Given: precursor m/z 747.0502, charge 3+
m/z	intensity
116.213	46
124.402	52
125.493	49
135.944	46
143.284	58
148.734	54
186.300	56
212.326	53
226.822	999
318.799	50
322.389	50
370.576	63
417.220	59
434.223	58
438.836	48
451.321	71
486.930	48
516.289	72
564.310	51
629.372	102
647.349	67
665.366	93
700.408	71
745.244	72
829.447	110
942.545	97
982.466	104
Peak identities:
417.220,y5
516.289,y6
564.310,b3
629.372,y7
647.349,b4-H2O
665.366,b4
700.408,y8
829.447,y9
942.545,y10
982.466,b7
Shortlist: {"[TMTpro]-MGATMADVSELEAIVAGGGR": "90%"}
PTMs: a TMTpro tag on the N-terminus | Precursor error: -0.9 ppm | Share of listed intensity explained: 31% | From protein: Probable chemoreceptor glutamine deamidase CheD (cheD, Q6MJE9) | Position in protein: 75-94 | Measured neutral mass: 2238.129 Da

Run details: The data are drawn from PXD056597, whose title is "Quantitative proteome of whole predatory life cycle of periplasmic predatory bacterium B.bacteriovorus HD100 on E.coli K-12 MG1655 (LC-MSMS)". The sample is from Bdellovibrio bacteriovorus HD100. Sample details: strain: HD100 and K-12 MG1655; material: cell pellet; genotype: wild type; medium: Ca/HEPES buffer. The digesting enzyme was trypsin. Instrument of acquisition: Orbitrap Fusion Lumos.